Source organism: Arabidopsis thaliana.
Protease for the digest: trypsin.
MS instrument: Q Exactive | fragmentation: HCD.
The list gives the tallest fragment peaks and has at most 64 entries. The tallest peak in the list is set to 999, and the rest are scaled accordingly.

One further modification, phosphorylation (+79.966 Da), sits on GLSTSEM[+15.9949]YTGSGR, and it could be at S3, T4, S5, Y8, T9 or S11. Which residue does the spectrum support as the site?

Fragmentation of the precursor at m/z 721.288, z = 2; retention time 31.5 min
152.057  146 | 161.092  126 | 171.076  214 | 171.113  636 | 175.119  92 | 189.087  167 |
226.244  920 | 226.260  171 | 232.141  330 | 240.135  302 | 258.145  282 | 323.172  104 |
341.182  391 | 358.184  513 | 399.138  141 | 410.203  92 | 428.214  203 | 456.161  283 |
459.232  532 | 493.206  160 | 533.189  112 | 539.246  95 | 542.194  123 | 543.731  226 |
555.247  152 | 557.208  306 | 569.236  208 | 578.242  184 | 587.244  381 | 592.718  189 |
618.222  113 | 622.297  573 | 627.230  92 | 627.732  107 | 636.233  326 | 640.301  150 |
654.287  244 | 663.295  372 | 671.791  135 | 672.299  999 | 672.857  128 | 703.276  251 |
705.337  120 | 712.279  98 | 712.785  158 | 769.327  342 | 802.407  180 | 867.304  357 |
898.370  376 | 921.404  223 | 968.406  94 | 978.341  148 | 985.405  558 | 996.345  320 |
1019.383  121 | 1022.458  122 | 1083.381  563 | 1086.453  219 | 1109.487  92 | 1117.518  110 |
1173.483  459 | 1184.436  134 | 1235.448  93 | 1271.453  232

The peptide is GLSTSEM[+15.9949]YTGS[+79.9663]GR; the site is S11. Agreement with y(3) at 399.138 and y(4) at 456.161 is found for S11 but not for T9. Ion(s) y(3) at 399.138, y(4) at 456.161 and y(5) at 557.208: match for S11, no match for Y8. Ion evidence (y(5) at 557.208, y(7) at 867.304 and y(8) at 996.345) fits S11, not S5.

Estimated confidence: 99%
Labelled peaks:
* 161.092 = int(ST-CO)
* 171.076 = int(ST-H2O)
* 171.113 = b(2)
* 175.119 = y(1)
* 189.087 = int(ST)
* 232.141 = y(2)
* 240.135 = b(3)-H2O
* 258.145 = b(3)
* 341.182 = b(4)-H2O
* 358.184 = y(4)-H3PO4
* 399.138 = y(3)
* 428.214 = b(5)-H2O
* 456.161 = y(4)
* 459.232 = y(5)-H3PO4
* 493.206 = y(9)-H3PO4^2+
* 533.189 = y(9)-H2O^2+
* 542.194 = y(9)^2+
* 543.731 = y(10)-H3PO4^2+
* 557.208 = y(5)
* 587.244 = y(11)-H3PO4^2+
* 592.718 = y(10)^2+
* 622.297 = y(6)-H3PO4
* 627.230 = y(11)-H2O^2+
* 627.732 = y(11)-H2O^2+ isotope
* 636.233 = y(11)^2+
* 672.299 = p-H3PO4^2+
* 712.279 = p-H2O^2+
* 712.785 = p-H2O^2+ isotope
* 769.327 = y(7)-H3PO4
* 867.304 = y(7)
* 898.370 = y(8)-H3PO4
* 968.406 = b(9)-H2O
* 978.341 = y(8)-H2O
* 985.405 = y(9)-H3PO4
* 996.345 = y(8)
* 1019.383 = y(9)-CH4SO
* 1083.381 = y(9)
* 1086.453 = y(10)-H3PO4
* 1173.483 = y(11)-H3PO4
* 1184.436 = y(10)
* 1271.453 = y(11)